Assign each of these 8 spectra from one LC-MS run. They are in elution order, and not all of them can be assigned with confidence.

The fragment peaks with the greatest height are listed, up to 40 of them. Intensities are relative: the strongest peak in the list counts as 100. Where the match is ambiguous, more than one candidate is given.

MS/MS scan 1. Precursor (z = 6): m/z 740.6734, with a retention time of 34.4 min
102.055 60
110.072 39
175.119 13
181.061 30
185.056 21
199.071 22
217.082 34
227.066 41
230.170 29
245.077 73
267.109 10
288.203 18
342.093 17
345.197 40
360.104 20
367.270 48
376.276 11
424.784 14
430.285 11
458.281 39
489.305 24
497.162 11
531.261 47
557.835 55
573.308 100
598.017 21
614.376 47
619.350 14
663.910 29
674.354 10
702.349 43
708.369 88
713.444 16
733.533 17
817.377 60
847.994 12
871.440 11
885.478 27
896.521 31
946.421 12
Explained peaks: [(376.276, "y(1)"), (733.533, "y(2)"), (367.270, "y(2)^2+"), (424.784, "y(3)^2+"), (489.305, "y(4)^2+"), (557.835, "y(5)^2+"), (614.376, "y(6)^2+"), (663.910, "y(7)^2+"), (713.444, "y(8)^2+"), (619.350, "y(12)^3+"), (345.197, "b(1)"), (458.281, "b(2)"), (573.308, "b(3)"), (702.349, "b(4)"), (817.377, "b(5)"), (946.421, "b(6)"), (430.285, "a(2)"), (674.354, "a(4)"), (217.082, "internal DE-CO"), (227.066, "internal DE-H2O"), (245.077, "internal DE"), (267.109, "internal EH"), (342.093, "internal DED-H2O"), (360.104, "internal DED"), (497.162, "internal HEDD"), (102.055, "immonium E"), (110.072, "immonium H"), (230.170, "whole tag")]
Likeliest peptide: [TMT6plex]-DLDEDEDEDEDDVGEHEDDHP[Oxidation]GMEVVLHEDK[TMT6plex]K[TMT6plex] as its M+1 isotope
Probability: 65%
Other possibilities: [TMT6plex]-DLDEDEDEDEDDVGEHEDDHPGM[Oxidation]EVVLHEDK[TMT6plex]K[TMT6plex] as its M+1 isotope, probability 20%

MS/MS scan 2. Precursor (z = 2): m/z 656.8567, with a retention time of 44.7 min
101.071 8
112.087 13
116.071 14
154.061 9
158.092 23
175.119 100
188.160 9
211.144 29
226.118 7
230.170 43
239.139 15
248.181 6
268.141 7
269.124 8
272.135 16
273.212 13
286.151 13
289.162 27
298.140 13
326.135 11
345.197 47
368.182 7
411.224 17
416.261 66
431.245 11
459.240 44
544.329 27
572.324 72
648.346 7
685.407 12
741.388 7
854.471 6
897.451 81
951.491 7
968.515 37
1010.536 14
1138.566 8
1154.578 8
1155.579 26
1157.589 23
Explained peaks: [(175.119, "y(1)"), (416.261, "y(3)"), (741.388, "y(6)"), (854.471, "y(7)"), (968.515, "y(8)"), (345.197, "b(1)"), (459.240, "b(2)"), (572.324, "b(3)"), (685.407, "b(4)"), (897.451, "b(6)"), (1010.536, "b(7)"), (158.092, "y(1)-NH3"), (286.151, "y(2)-NH3"), (951.491, "y(8)-NH3"), (431.245, "a(2)"), (544.329, "a(3)"), (648.346, "p-NH3^2+"), (326.135, "internal ID[Dehydrated]D"), (101.071, "immonium Q"), (112.087, "immonium R-NH3"), (230.170, "whole tag")]
Likeliest peptide: [TMT6plex]-DNLID[Dehydrated]DLQR
Probability: 45%
Other possibilities: [TMT6plex]-DNLIDD[Dehydrated]LQR, probability 45%

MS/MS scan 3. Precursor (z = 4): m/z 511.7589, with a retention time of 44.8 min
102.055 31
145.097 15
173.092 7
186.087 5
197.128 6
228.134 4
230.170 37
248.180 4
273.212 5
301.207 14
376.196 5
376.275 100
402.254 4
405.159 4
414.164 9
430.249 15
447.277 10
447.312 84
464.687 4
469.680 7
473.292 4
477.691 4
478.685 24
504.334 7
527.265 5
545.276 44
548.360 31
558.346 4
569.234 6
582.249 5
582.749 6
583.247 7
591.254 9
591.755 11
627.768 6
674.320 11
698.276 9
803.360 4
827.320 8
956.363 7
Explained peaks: [(376.275, "y(1)"), (447.312, "y(2)"), (548.360, "y(3)"), (301.207, "b(1)"), (430.249, "b(2)"), (545.276, "b(3)"), (698.276, "b(4)"), (827.320, "b(5)"), (956.363, "b(6)"), (527.265, "b(3)-H2O"), (273.212, "a(1)"), (402.254, "a(2)"), (145.097, "internal TA-CO"), (173.092, "internal TA"), (186.087, "internal NA"), (228.134, "internal IN"), (102.055, "immonium E"), (230.170, "whole tag")]
Likeliest peptide: [TMT6plex]-AEDEEEINAELTAK[TMT6plex] plus an aluminium ion in place of three protons (+23.958 Da), site not determined
Probability: 90%

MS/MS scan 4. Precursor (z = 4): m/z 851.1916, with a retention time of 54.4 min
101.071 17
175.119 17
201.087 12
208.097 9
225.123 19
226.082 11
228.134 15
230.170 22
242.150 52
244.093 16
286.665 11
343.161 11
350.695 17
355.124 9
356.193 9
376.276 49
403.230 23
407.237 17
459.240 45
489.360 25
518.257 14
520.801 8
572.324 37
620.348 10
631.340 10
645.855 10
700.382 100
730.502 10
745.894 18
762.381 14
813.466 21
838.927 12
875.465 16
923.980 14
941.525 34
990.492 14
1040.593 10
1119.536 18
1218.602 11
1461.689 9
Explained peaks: [(376.276, "y(1)"), (489.360, "y(2)"), (730.502, "y(4)"), (645.855, "y(8)^2+"), (745.894, "y(10)^2+"), (838.927, "y(12)^2+"), (923.980, "y(14)^2+"), (459.240, "b(2)"), (572.324, "b(3)"), (700.382, "b(4)"), (813.466, "b(5)"), (941.525, "b(6)"), (1040.593, "b(7)"), (201.087, "internal AE"), (228.134, "internal QV"), (242.150, "internal LQ"), (244.093, "internal DQ"), (356.193, "internal QVQ"), (101.071, "immonium Q"), (230.170, "whole tag")]
Likeliest peptide: [TMT6plex]-NDLQLQVQAEADGLADAEERC[Carbamidomethyl]DQLIK[TMT6plex] as its M+1 isotope
Probability: 99%

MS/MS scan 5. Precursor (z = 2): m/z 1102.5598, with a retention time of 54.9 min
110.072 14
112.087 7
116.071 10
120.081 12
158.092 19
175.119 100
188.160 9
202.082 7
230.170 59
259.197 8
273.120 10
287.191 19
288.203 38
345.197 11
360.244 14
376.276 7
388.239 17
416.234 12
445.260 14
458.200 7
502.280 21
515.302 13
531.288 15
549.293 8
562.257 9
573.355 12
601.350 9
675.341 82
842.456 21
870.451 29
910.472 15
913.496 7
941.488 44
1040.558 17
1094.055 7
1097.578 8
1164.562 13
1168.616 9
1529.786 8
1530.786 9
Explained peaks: [(175.119, "y(1)"), (562.257, "y(5)"), (675.341, "y(6)"), (1164.562, "y(11)"), (287.191, "b(1)"), (388.239, "b(2)"), (445.260, "b(3)"), (502.280, "b(4)"), (601.350, "b(5)"), (870.451, "b(8)"), (941.488, "b(9)"), (1040.558, "b(10)"), (1097.578, "b(11)"), (1168.616, "b(12)"), (1529.786, "b(15)"), (158.092, "y(1)-NH3"), (273.120, "y(2)-NH3"), (458.200, "y(4)-NH3"), (259.197, "a(1)"), (360.244, "a(2)"), (573.355, "a(5)"), (842.456, "a(8)"), (913.496, "a(9)"), (1094.055, "p-NH3^2+"), (202.082, "internal SN"), (112.087, "immonium R-NH3"), (120.081, "immonium F"), (230.170, "whole tag"), (1530.786, "b(15) iso1")]
Likeliest peptide: [TMT6plex]-GTGGVD[Dehydrated]TAAVGAVFDISNADR
Probability: 75%
Other possibilities: [TMT6plex]-GTGGVDT[Dehydrated]AAVGAVFDISNADR, probability 15%

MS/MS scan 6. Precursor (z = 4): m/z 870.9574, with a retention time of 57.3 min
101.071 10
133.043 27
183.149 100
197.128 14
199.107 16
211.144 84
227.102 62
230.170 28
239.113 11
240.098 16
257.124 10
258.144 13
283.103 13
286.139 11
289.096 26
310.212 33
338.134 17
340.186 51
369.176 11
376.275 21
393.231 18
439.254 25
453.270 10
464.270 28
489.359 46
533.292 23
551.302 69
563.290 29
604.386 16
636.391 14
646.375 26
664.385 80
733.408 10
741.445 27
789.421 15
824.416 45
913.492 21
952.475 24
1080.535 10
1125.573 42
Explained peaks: [(376.275, "y(1)"), (489.359, "y(2)"), (604.386, "y(3)"), (741.445, "y(4)"), (913.492, "y(6)"), (1125.573, "y(8)"), (563.290, "y(8)^2+"), (789.421, "y(12)^2+"), (393.231, "b(1)"), (464.270, "b(2)"), (551.302, "b(3)"), (664.385, "b(4)"), (824.416, "b(5)"), (952.475, "b(6)"), (1080.535, "b(7)"), (533.292, "b(3)-H2O"), (646.375, "b(4)-H2O"), (636.391, "a(4)"), (183.149, "internal PI-CO"), (197.128, "internal VP"), (199.107, "internal EP-CO"), (211.144, "internal PI"), (227.102, "internal EP"), (257.124, "internal QQ"), (286.139, "internal N[Deamidated]GI"), (289.096, "internal C[Carbamidomethyl]Q"), (310.212, "internal IVP"), (340.186, "internal PEI"), (439.254, "internal PIVE"), (453.270, "internal PEIL"), (101.071, "immonium Q"), (133.043, "immonium C(cam)"), (230.170, "whole tag")]
Likeliest peptide: [TMT6plex]-YASIC[Carbamidomethyl]QQN[Deamidated]GIVPIVEPEILPDGDHDLK[TMT6plex] as its M+1 isotope
Probability: 90%

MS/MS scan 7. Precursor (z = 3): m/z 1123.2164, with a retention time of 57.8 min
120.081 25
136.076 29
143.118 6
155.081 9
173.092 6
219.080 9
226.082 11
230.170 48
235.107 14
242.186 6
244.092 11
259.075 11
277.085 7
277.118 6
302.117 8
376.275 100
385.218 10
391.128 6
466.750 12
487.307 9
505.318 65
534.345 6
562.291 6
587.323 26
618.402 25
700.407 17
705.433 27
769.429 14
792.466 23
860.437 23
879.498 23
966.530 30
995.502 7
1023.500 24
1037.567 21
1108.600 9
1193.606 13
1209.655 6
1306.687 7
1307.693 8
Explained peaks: [(376.275, "y(1)"), (505.318, "y(2)"), (618.402, "y(3)"), (705.433, "y(4)"), (792.466, "y(5)"), (879.498, "y(6)"), (966.530, "y(7)"), (1037.567, "y(8)"), (1108.600, "y(9)"), (1209.655, "y(10)"), (587.323, "b(2)"), (700.407, "b(3)"), (860.437, "b(4)"), (1023.500, "b(5)"), (1193.606, "b(7)"), (1306.687, "b(8)"), (487.307, "y(2)-H2O"), (995.502, "a(5)"), (155.081, "internal AT-H2O"), (173.092, "internal AT"), (219.080, "internal M[Oxidation]A"), (226.082, "internal EN-H2O"), (244.092, "internal EN"), (259.075, "internal EM[Oxidation]-H2O"), (277.085, "internal EM[Oxidation]"), (277.118, "internal FE"), (391.128, "internal NEM[Oxidation]"), (120.081, "immonium F"), (136.076, "immonium Y"), (230.170, "whole tag"), (1307.693, "b(8) iso1")]
Likeliest peptide: [TMT6plex]-EK[Succinyl]LC[Carbamidomethyl]YVALDFENEM[Oxidation]ATAASSSSLEK[TMT6plex]
Probability: 90%

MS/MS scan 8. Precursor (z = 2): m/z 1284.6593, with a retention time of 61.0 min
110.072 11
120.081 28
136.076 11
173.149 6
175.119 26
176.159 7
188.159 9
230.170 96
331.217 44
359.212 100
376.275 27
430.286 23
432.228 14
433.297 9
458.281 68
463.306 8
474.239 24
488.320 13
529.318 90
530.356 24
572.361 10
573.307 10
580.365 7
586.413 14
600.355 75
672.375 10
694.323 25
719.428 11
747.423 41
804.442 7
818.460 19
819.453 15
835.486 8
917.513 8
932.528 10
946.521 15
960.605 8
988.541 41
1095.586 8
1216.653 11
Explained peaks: [(175.119, "y(1)"), (488.320, "y(4)"), (917.513, "y(8)"), (988.541, "y(9)"), (1216.653, "y(11)"), (359.212, "b(1)"), (458.281, "b(2)"), (529.318, "b(3)"), (600.355, "b(4)"), (747.423, "b(5)"), (818.460, "b(6)"), (946.521, "b(7)"), (331.217, "a(1)"), (430.286, "a(2)"), (572.361, "a(4)"), (719.428, "a(5)"), (120.081, "immonium F"), (230.170, "whole tag")]
Likeliest peptide: [TMT6plex]-EVAAFAQFGSDLDAATQQ[Deamidated]LLSR
Probability: 60%
Other possibilities: [TMT6plex]-EVAAFAQFGSDLDAATQ[Deamidated]QLLSR, probability 35%

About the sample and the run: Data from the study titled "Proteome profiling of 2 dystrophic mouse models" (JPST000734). Material from Mus musculus was analysed. Experimental condition: strain: C57BL/6 background; material: tibialis anterior muscle; health: mixed: healthy and Duchenne muscular dystrophy models; time: 16 weeks of age; multiplexed genotypes: wild type, mdx, mdx52 (3 mice each); fraction: IEF fraction 07. Proteins were proteolysed with trypsin. Spectra were acquired by HCD fragmentation; the instrument was Q Exactive.